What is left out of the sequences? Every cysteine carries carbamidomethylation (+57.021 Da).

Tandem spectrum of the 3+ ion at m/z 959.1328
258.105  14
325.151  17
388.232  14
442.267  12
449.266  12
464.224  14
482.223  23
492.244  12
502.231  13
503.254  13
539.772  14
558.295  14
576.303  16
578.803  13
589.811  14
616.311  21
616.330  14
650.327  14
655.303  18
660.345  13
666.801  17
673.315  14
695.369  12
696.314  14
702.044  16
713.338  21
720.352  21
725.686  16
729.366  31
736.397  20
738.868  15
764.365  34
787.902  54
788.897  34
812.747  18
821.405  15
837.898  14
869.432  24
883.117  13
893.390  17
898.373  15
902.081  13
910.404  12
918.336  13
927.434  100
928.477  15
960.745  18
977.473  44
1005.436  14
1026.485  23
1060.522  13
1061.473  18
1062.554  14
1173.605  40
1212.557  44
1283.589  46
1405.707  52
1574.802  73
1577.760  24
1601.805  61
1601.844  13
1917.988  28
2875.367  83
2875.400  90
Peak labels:
388.232,y3
503.254,y4
650.327,y5
764.365,y6
927.434,y7
464.224,y7^2
1026.485,y8
1212.557,y10
1283.589,y11
576.303,b5
720.352,b7
977.473,b10
910.404,y7-17
558.295,b5-18
1060.522,b11-18
1173.605,b12-18
1574.802,b16-18
2875.400,p
258.105,int AGE
442.267,int VTLQ
Likeliest peptide: VFSLEGSSAVTLQSSVAGEVYNFDVNR
Reliability: probable
PTMs: none
Formula: C126H195N33O44
Calculated mass: 2874.4036 Da
Precursor mass error: -9.4 ppm
Explained intensity: 41%
Backbone bonds with an ion: 11 of 26
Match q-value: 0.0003
Protein: Alpha-2-macroglobulin-like protein 1 (LOC113078457, A0A6P6NC42)
Position in protein: 1233-1259
Measured neutral mass: 2874.377 Da

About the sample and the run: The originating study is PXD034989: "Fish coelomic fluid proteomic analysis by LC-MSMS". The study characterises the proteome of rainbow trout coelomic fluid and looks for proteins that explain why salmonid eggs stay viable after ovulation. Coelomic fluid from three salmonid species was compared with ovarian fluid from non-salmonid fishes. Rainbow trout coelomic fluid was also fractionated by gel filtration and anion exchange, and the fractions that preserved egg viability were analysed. The digesting enzyme was trypsin. The instrument used was timsTOF Pro.